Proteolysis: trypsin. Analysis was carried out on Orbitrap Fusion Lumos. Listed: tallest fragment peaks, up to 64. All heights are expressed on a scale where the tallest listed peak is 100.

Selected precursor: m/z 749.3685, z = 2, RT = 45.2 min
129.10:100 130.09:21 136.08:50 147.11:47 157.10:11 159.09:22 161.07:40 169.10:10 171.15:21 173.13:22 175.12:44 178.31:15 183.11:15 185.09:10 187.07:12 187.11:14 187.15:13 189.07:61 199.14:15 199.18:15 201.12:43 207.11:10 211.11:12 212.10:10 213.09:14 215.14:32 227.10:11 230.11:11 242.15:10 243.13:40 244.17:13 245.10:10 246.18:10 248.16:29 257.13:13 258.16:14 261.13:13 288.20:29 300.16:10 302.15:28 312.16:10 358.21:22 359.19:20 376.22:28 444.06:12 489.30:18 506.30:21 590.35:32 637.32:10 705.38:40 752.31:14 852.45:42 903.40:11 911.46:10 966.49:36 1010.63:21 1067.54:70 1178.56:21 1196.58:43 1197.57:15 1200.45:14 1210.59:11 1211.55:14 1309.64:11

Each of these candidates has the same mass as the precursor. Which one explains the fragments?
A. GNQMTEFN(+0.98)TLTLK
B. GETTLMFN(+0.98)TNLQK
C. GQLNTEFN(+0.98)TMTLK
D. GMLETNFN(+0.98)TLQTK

D
Matches (b and y ions) = 1 for A, 2 for B, 1 for C and 12 for D.

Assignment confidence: 0.99
Peak identities:
| m/z | ion |
|---|---|
| 129.10 | y1-H2O |
| 1067.54 | y9 |
| 189.07 | b2 |
| 147.11 | y1 |
| 1196.58 | y10 |
| 852.45 | y7 |
| 161.07 | a2 |
| 243.13 | internal-LE |
| 705.38 | y6 |
| 966.49 | y8 |
| 590.35 | y5 |
| 215.14 | internal-TL |
| 248.16 | y2 |
| 376.22 | y3 |
| 302.15 | b3 |
| 358.21 | y3-H2O |
| 130.09 | y1-NH3 |
| 1178.56 | y10-H2O |
| 359.19 | y3-NH3 |
| 489.30 | y4 |
| 187.15 | internal-TL-CO |
| 230.11 | internal-QT |
| 212.10 | internal-QT-H2O |
| 242.15 | internal-LQ |